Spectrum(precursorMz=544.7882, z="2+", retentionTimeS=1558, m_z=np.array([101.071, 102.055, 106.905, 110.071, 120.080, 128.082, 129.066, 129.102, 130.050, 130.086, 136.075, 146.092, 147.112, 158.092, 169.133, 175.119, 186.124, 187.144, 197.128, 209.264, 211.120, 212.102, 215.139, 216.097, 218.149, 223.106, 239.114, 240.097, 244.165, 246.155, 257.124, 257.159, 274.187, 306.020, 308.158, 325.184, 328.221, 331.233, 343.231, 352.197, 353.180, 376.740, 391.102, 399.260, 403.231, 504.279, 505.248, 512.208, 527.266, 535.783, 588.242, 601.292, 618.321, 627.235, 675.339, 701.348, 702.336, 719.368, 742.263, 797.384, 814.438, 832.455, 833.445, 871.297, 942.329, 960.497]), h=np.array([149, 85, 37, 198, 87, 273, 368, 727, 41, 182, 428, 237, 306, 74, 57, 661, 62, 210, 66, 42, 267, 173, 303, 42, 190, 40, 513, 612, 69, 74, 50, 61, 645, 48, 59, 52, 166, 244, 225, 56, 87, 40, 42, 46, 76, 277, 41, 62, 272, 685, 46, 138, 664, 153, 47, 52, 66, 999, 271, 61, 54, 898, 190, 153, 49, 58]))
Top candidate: QQLTNTEVR
Confidence: almost certain
Formula: C44H77N15O17 | Precursor error: -0.3 ppm | Protein: Dynamin-like GTPase OPA1, mitochondrial (OPA1, O60313) | Position in protein: 896-904 | Observed mass: 1087.562 Da | Order not shown by the fragments: none
Ion assignments:
| m/z | ion |
|---|---|
| 101.07 | a1 |
| 102.06 | immonium E |
| 158.09 | y1-NH3 |
| 175.12 | y1 |
| 187.14 | int(LT-CO) |
| 197.13 | int(LT-H2O) |
| 215.14 | int(LT) |
| 216.10 | int(TN) |
| 239.11 | b2-H2O |
| 240.10 | b2-NH3 |
| 257.12 | b2 |
| 257.16 | y2-NH3 |
| 274.19 | y2 |
| 352.20 | b3-H2O |
| 353.18 | b3-NH3 |
| 403.23 | y3 |
| 504.28 | y4 |
| 535.78 | precursor-H2O²⁺ |
| 601.29 | y5-NH3 |
| 618.32 | y5 |
| 702.34 | y6-NH3 |
| 719.37 | y6 |
| 797.38 | b7-H2O |
| 814.44 | y7-H2O |
| 832.46 | y7 |

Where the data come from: Derived from Homo sapiens. The sample: run type: fraction series; material: kidney cortex biopsy, pooled; fraction: gel slice 08. Protein digestion was performed with trypsin. The measurements were made on Q Exactive HF.